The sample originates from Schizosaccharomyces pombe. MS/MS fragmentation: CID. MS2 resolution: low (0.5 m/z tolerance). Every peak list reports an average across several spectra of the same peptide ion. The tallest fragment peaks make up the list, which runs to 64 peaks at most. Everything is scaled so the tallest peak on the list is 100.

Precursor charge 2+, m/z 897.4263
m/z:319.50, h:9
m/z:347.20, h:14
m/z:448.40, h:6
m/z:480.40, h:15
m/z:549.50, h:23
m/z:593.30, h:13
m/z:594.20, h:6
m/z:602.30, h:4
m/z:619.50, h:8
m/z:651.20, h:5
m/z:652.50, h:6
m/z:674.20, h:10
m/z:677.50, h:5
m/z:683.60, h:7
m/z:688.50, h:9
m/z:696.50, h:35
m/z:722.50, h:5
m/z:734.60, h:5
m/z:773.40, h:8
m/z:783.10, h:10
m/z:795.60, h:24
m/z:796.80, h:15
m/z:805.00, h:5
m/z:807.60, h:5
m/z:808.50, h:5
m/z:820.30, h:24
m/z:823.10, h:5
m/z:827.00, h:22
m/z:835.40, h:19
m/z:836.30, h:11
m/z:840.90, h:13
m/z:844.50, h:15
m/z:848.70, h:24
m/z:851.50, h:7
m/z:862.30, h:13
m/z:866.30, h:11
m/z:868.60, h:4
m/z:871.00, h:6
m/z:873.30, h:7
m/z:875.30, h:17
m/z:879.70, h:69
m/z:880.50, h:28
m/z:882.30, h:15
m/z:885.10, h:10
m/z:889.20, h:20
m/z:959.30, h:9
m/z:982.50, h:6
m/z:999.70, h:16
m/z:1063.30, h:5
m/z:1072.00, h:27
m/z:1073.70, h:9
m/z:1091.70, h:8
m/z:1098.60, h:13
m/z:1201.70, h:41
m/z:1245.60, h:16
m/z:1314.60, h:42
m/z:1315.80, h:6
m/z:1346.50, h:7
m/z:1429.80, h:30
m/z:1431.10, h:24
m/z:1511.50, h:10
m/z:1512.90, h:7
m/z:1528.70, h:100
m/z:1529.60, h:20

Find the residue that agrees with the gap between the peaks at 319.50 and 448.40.
The gap comes to 128.90. The residue that fits is glutamate (E), residue mass 129.04.

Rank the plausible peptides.
HQVDLENYVFTEGSR
Assignment confidence: very high
Alternative assignments: none found

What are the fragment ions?
319.50 = y3, 448.40 = y4, 549.50 = y5, 696.50 = y6, 795.60 = y7, 1201.70 = y10, 1314.60 = y11, 1429.80 = y12, 1528.70 = y13, 480.40 = b4, 593.30 = b5, 722.50 = b6, 999.70 = b8, 1098.60 = b9, 1245.60 = b10, 674.20 = b11^2+, 347.20 = b3-18, 982.50 = b8-17, 594.20 = b5 M+1, 1529.60 = y13 M+1